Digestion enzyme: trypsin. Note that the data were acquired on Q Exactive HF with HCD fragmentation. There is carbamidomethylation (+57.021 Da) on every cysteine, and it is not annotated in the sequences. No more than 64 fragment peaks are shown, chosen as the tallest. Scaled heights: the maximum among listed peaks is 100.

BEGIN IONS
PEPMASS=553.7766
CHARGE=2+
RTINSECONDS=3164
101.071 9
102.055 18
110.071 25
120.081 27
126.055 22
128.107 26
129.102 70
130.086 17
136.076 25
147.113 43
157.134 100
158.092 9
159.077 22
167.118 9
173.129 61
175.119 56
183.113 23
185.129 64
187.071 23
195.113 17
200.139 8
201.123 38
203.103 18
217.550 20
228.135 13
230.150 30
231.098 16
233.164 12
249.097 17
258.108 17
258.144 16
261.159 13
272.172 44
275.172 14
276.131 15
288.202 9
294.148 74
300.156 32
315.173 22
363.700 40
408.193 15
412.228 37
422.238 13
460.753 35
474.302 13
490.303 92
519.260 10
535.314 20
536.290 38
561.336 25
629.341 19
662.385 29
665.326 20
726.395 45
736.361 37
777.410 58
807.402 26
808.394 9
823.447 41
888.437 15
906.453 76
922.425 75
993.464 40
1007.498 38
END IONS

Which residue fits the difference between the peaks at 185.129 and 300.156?
Difference 115.027, in line with aspartate (D) (residue mass 115.027).

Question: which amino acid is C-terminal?
K, lysine.

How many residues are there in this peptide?
10 amino acid residues.

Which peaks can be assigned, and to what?
101.071 is Imm-Q | 102.055 is Imm-E | 120.081 is Imm-F | 129.102 is y1-H2O | 130.086 is y1-NH3 | 147.113 is y1 | 157.134 is a2 | 167.118 is b2-H2O | 185.129 is b2 | 258.108 is int ADA | 258.144 is y2-NH3 | 275.172 is y2 | 300.156 is b3 | 422.238 is y3 | 519.260 is y4-NH3 | 536.290 is y4 | 665.326 is y5 | 736.361 is y6 | 807.402 is y7 | 922.425 is y8 | 993.464 is y9

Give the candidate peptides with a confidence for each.
LADAAENFQK
Estimated confidence: 99%
Probable second peptide in the scan: VTEDTSSVLR (2+), giving 175.119 is y1 | 201.123 is b2 | 288.202 is y2 | 474.302 is y4 | 561.336 is y5 | 662.385 is y6 | 777.410 is y7 | 906.453 is y8 | 1007.498 is y9